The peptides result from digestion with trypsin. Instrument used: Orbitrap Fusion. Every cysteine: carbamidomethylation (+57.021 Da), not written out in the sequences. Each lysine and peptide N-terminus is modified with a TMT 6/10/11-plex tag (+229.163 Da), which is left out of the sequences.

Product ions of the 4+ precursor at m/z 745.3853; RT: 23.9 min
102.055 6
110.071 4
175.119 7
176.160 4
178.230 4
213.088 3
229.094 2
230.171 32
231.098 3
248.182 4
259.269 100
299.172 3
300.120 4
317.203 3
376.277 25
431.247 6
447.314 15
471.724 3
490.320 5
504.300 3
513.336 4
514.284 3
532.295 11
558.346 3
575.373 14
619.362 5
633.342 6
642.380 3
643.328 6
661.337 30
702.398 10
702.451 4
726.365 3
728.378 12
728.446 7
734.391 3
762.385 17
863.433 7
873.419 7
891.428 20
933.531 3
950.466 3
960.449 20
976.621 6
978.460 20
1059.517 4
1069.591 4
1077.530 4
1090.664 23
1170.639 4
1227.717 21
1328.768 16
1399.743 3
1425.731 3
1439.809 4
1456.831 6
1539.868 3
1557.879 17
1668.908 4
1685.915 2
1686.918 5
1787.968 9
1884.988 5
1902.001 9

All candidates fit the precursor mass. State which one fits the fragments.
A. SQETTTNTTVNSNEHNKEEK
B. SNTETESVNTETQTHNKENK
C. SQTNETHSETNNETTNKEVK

Best fit: B
b and y ions matched in the spectrum: 2 for A, 20 for B and 2 for C.

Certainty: 99%
Peak identities: E immonium = 102.055, H immonium = 110.071, int. TE-H2O = 213.088, cleaved tag = 230.171, int. TE = 231.098, b1+ = 317.203, y1+ = 376.277, b2+ = 431.247, y2+ = 490.320, a3+ = 504.300, b3-H2O+ = 514.284, b3+ = 532.295, y3+ = 619.362, a4+ = 633.342, b4-H2O+ = 643.328, b4+ = 661.337, a5+ = 734.391, b5+ = 762.385, a6+ = 863.433, b6-H2O+ = 873.419, b6+ = 891.428, a7+ = 950.466, b7-H2O+ = 960.449, y4+ = 976.621, b7+ = 978.460, b8-H2O+ = 1059.517, b8+ = 1077.530, y5+ = 1090.664, y6+ = 1227.717, y7+ = 1328.768, y8-NH3+ = 1439.809, y8+ = 1456.831, y9-H2O+ = 1539.868, y9+ = 1557.879, y10-H2O+ = 1668.908, y10+ = 1686.918, y11+ = 1787.968, y12-NH3+ = 1884.988, y12+ = 1902.001